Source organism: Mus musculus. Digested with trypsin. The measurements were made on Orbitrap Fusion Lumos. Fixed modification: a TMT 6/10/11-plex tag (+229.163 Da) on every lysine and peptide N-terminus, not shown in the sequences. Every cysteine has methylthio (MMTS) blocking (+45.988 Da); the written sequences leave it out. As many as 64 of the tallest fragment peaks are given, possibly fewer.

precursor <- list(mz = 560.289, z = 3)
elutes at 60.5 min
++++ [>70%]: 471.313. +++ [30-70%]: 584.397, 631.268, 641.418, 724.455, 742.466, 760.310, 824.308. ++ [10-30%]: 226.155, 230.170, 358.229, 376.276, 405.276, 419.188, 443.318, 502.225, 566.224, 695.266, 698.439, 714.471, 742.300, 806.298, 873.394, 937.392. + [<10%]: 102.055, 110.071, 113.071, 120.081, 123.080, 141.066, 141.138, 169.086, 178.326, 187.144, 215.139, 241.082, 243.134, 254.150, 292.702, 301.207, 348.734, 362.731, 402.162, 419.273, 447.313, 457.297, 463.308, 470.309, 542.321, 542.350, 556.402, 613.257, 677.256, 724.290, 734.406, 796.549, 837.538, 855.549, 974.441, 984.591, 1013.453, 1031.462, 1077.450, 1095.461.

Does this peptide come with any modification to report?
Yes, it carries oxidation on M10.

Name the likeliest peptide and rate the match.
AGLLGTLEEM(ox)RDE, probability 0.99

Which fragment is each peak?
immonium E = 102.055; internal-TL-CO = 187.144; internal-TL = 215.139; intact tag = 230.170; internal-LE = 243.134; b(1) = 301.207; b(2) = 358.229; y(3)-NH3 = 402.162; y(3) = 419.188; a(3) = 443.318; b(3) = 471.313; y(4)-CH4SO = 502.225; a(4) = 556.402; y(4) = 566.224; b(4) = 584.397; y(5)-CH4SO = 631.268; b(5) = 641.418; y(5)-H2O = 677.256; y(5) = 695.266; a(6) = 714.471; b(6)-H2O = 724.455; b(6) = 742.466; y(6)-CH4SO = 760.310; y(6)-H2O = 806.298; y(6) = 824.308; b(7)-H2O = 837.538; b(7) = 855.549; y(7)-CH4SO = 873.394; y(7) = 937.392; y(8)-CH4SO = 974.441; b(8) = 984.591; y(9)-CH4SO = 1031.462; y(9)-H2O = 1077.450; y(9) = 1095.461

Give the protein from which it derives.
Myosin-3 (Myh3, P13541), residues 768 to 780; it is shared, with other genes numbering 1.

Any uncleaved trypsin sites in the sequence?
Cleavage was missed after R11, for a total of 1.

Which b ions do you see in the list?
b1, b2, b3, b4, b5, b6, b7 and b8.

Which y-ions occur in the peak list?
y3, y4, y5, y6, y7 and y9.